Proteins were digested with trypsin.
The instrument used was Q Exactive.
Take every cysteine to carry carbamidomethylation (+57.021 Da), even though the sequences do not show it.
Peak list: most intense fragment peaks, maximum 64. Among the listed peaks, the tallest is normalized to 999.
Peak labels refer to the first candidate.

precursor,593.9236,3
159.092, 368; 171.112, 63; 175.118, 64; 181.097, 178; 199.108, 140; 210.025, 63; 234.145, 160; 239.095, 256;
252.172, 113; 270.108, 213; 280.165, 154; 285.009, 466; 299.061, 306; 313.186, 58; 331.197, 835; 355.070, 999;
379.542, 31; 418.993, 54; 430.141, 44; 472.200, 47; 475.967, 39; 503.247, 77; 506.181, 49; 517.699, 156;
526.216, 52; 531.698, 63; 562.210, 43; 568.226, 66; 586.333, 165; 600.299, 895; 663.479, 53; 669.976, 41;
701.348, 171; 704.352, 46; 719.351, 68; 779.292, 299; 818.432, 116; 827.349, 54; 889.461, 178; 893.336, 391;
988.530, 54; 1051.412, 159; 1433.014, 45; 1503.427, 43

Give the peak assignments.
234.145 → y2 +SK
331.197 → y3 +P
503.247 → y5 +GD
600.299 → y6 +P
701.348 → y7 +T
779.292 → b6
893.336 → b7 +N
313.186 → y3-H2O
531.698 → b8-NH3^2+
171.112 → internal-TP-CO
181.097 → internal-TP-H2O
199.108 → internal-TP
270.108 → internal-PGD
159.092 → immonium W

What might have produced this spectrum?
YDRDNDNWTPGDPSK - firm, 99%

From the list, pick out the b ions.
b6 and b7.

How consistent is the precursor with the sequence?
We calculate m/z 593.9238, so the error is -0.4 ppm.

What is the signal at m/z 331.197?
At m/z 331.197: y3, corresponding to the last 3 residues (PSK), charge 1+.

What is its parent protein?
Fibrinogen beta chain (LOC106578170, A0A1S3NAJ7), residues 403 to 417 (shared; other genes: 1).